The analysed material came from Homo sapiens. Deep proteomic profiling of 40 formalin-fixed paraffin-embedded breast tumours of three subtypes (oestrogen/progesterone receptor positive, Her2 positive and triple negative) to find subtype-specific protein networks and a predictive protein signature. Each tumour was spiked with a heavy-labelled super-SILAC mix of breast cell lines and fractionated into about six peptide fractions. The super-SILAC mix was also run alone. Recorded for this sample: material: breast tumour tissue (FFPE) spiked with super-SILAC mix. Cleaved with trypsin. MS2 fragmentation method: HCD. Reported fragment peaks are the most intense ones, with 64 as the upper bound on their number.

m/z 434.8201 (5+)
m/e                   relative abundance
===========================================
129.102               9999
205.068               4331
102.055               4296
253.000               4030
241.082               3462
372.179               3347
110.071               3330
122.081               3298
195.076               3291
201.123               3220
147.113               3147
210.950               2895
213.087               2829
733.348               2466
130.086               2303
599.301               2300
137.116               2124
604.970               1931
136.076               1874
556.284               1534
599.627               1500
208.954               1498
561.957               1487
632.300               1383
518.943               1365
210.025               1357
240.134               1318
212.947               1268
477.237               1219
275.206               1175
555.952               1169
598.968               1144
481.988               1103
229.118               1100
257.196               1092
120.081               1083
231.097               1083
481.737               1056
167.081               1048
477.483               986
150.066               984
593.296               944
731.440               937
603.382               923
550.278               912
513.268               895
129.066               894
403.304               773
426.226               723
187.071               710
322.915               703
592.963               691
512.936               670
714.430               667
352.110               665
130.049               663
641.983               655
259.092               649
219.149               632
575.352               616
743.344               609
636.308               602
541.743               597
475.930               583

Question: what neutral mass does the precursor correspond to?
The expression (m/z − 1.00728) × 5 evaluates to 2169.064 Da.

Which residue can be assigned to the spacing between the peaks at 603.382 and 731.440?
Subtraction gives 128.058, which matches the residue mass of glutamine (Q) (128.059).

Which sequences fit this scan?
{"VEEEEERC(cam)QHLQAEKKK": 0.99}

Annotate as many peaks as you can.
147.113 → y1
275.206 → y2
403.304 → y3
603.382 → y5
731.440 → y6
475.930 → y11+++
518.943 → y12+++
561.957 → y13+++
604.970 → y14+++
229.118 → b2
129.102 → y1-H2O
130.086 → y1-NH3
257.196 → y2-H2O
201.123 → a2
102.055 → immonium E
110.071 → immonium H